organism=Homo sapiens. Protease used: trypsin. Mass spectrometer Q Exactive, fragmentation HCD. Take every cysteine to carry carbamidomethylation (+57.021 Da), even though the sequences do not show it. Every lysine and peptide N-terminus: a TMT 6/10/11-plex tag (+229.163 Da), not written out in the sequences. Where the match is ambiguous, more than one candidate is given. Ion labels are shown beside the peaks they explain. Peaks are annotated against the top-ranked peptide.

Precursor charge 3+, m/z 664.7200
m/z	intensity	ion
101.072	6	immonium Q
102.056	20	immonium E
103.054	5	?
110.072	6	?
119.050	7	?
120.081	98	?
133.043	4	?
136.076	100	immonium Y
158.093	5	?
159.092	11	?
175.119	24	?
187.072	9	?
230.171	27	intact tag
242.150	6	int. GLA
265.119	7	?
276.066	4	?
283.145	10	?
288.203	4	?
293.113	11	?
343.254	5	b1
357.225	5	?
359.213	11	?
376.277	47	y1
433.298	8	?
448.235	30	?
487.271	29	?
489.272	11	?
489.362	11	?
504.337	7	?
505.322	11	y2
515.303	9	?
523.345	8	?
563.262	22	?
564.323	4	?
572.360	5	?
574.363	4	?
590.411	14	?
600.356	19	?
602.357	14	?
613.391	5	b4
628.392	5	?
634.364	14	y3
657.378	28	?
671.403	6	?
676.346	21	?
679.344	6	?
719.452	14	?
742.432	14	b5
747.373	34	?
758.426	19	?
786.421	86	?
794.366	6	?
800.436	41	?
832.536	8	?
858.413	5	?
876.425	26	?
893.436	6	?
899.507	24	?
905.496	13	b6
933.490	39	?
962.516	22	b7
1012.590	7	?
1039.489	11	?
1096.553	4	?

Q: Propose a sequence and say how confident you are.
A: IQAAEYGLAVLEEK
Est. probability: 99%
Not ruled out: none in contention

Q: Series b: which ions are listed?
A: b1, b4, b5, b6 and b7.

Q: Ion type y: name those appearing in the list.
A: y1, y2 and y3.